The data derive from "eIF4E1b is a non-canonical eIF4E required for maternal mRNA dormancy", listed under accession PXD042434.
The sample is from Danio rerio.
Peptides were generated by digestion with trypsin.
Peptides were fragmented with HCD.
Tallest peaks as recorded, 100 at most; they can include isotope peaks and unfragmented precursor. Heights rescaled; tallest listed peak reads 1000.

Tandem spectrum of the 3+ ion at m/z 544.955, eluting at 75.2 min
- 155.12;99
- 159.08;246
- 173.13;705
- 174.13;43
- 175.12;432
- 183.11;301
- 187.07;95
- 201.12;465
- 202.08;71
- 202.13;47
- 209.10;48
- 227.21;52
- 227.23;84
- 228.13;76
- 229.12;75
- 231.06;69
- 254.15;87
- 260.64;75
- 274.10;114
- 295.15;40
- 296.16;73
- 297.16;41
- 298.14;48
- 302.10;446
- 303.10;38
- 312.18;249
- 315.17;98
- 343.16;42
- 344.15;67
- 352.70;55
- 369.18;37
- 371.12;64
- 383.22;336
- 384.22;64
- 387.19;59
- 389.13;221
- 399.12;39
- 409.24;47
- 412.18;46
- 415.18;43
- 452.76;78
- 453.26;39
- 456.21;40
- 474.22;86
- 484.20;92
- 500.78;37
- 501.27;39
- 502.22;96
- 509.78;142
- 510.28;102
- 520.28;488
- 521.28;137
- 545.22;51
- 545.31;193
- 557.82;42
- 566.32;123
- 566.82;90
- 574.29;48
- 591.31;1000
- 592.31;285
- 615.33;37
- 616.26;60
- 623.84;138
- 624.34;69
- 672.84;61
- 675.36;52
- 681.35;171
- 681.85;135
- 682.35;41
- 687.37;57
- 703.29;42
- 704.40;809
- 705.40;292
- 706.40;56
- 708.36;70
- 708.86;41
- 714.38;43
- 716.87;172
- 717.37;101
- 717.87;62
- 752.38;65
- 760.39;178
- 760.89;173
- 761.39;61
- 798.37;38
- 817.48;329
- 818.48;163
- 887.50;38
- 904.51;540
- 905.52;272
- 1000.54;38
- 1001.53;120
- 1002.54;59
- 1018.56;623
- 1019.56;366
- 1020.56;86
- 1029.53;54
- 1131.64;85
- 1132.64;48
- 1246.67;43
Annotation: y1 +R = 175.12, y2 +H = 312.18, y3 +A = 383.22, y4 +H = 520.28, y4²⁺ = 260.64, y5 +A = 591.31, y5²⁺ = 296.16, y6 +I = 704.40, y6²⁺ = 352.70, y7 +L = 817.48, y7²⁺ = 409.24, y8 +S = 904.51, y8²⁺ = 452.76, y9 +N = 1018.56, y9²⁺ = 509.78, y10 +L = 1131.64, y10²⁺ = 566.32, y11 +D = 1246.67, y11²⁺ = 623.84, y12²⁺ +D = 681.35, y13²⁺ +A = 716.87, y14²⁺ +S = 760.39, b2 +LS = 201.12, b4 +AD = 387.19, b5 +D = 502.22, y2-NH3 = 295.15, y5-NH3 = 574.29, y6-NH3 = 687.37, y8-NH3 = 887.50, y9-H2O = 1000.54, y9-NH3 = 1001.53, y9-H2O²⁺ = 500.78, y9-NH3²⁺ = 501.27, y10-NH3²⁺ = 557.82, y11-NH3²⁺ = 615.33, y12-NH3²⁺ = 672.84, y13-NH3²⁺ = 708.36, b2-H2O = 183.11, b3-H2O = 254.15, b4-H2O = 369.18, b5-H2O = 484.20, b8-H2O = 798.37, a2 = 173.13, a5 = 474.22, internal-SA = 159.08, internal-AD = 187.07, internal-NS = 202.08, internal-AH = 209.10, internal-LN = 228.13, internal-DL = 229.12, internal-DD = 231.06, internal-SAD = 274.10, internal-LNS-H2O = 297.16, internal-ADD = 302.10, internal-LNS = 315.17, internal-DLN = 343.16, internal-DDL = 344.15, internal-SADD = 389.13, internal-ADDL = 415.18, a2 iso1 = 174.13, b2 iso1 = 202.13, internal-ADD iso1 = 303.10, y3 iso1 = 384.22, y8²⁺ iso1 = 453.26, y9²⁺ iso1 = 510.28, y4 iso1 = 521.28, y10²⁺ iso1 = 566.82, y5 iso1 = 592.31, y11²⁺ iso1 = 624.34, y12²⁺ iso1 = 681.85, y12²⁺ iso2 = 682.35, y6 iso1 = 705.40, y6 iso2 = 706.40, y13-NH3²⁺ iso1 = 708.86, y13²⁺ iso1 = 717.37, y13²⁺ iso2 = 717.87, y14²⁺ iso1 = 760.89, y14²⁺ iso2 = 761.39, y7 iso1 = 818.48, y8 iso1 = 905.52, y9-NH3 iso1 = 1002.54, y9 iso1 = 1019.56, y9 iso2 = 1020.56, y10 iso1 = 1132.64
Best hit: LSADDLNSLIAHAHR, secure
Modified residues: none
Calculated mass: 1631.8380 Da
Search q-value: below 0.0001
Order taken from the database: none